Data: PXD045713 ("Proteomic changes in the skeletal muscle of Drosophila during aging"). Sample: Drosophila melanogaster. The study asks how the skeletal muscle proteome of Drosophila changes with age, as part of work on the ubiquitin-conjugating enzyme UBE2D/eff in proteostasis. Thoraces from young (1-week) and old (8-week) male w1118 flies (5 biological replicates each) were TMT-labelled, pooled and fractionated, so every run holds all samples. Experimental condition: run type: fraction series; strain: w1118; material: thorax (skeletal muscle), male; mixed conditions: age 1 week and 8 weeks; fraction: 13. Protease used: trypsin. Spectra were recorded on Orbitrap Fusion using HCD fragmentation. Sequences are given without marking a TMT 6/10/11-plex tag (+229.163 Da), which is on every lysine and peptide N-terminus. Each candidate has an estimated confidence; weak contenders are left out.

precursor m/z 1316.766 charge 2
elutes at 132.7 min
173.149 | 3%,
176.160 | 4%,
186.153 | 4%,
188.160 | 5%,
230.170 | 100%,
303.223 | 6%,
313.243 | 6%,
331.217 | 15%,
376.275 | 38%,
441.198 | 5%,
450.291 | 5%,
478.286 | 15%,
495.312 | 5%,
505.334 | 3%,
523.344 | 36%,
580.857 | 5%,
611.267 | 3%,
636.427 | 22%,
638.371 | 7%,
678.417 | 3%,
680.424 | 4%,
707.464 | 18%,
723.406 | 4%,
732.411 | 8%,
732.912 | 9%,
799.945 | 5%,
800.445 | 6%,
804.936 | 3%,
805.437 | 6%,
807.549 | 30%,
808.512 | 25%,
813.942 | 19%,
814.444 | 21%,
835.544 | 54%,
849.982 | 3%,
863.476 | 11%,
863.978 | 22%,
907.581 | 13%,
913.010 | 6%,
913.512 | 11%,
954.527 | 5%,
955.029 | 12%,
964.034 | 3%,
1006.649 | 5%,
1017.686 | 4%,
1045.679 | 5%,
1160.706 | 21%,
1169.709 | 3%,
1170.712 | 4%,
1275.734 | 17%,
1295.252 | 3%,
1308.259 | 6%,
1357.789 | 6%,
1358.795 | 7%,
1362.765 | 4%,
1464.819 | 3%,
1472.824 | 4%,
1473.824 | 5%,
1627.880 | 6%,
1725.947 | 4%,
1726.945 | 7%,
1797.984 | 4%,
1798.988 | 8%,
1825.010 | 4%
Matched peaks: 230.170 -> whole tag, 835.544 -> b(3), 376.275 -> y(1), 523.344 -> y(2), 807.549 -> a(3), 808.512 -> y(5), 636.427 -> y(3), 863.978 -> b(11)^2+ iso1, 814.444 -> b(10)^2+ iso1, 1160.706 -> b(6), 813.942 -> b(10)^2+, 707.464 -> y(4), 1275.734 -> b(7), 331.217 -> b(1), 478.286 -> b(2), 907.581 -> y(6), 955.029 -> b(13)-NH3^2+, 913.512 -> b(12)^2+ iso1, 863.476 -> b(11)^2+, 732.912 -> b(9)^2+ iso1, 732.411 -> b(9)^2+, 1798.988 -> y(14) iso1, 1726.945 -> b(11) iso1, 1358.795 -> y(10) iso1, 805.437 -> b(10)-H2O^2+ iso1, 1357.789 -> y(10), 303.223 -> a(1), 913.010 -> b(12)^2+, 1308.259 -> parent-NH3^2+, 954.527 -> b(13)-H2O^2+, 1473.824 -> y(11) iso1, 450.291 -> a(2), 1006.649 -> y(7), 441.198 -> int PLDD, 1045.679 -> b(5), 1725.947 -> b(11), 1017.686 -> a(5), 723.406 -> b(9)-H2O^2+, 1797.984 -> y(14), 1825.010 -> b(12), 1472.824 -> y(11), 1170.712 -> y(8) iso1, 1362.765 -> b(8), 804.936 -> b(10)-H2O^2+, 505.334 -> y(2)-H2O, 1169.709 -> y(8)
Proposed sequence: TFKPLDDSTYVVTALFK (near certain)
Modifications: only the fixed ones
Calculated mass: 2631.5132 Da
Bonds covered: 15 of 16
Organism: Drosophila melanogaster
Measured neutral mass: 2631.517 Da